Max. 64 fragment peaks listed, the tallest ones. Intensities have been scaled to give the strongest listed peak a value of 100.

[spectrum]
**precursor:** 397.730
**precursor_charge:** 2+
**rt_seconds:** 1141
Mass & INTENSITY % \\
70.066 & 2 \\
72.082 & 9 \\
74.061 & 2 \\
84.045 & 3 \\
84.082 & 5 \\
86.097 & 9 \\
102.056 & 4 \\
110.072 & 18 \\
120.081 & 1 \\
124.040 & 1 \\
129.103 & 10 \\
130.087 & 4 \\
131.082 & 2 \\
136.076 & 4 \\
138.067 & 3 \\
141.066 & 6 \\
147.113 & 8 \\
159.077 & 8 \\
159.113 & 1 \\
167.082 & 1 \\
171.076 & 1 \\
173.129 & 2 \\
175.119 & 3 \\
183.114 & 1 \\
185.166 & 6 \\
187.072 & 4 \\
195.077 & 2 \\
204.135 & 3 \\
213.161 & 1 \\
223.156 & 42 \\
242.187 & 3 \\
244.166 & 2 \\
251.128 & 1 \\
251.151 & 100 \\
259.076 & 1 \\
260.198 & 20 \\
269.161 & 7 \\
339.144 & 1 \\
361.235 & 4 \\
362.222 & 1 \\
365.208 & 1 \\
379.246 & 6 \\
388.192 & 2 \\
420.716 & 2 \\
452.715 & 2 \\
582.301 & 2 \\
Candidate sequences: none found

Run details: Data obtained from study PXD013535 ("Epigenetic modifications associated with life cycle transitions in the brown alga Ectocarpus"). Sample organism: Ectocarpus siliculosus. Experimental condition: strain: Ec32; material: histones from isolated nuclei; extract: acid-extracted histones, SDS-PAGE gel band, protease digest. Proteolysis was carried out with trypsin. Acquisition details: instrument Q Exactive HF-X, fragmentation HCD.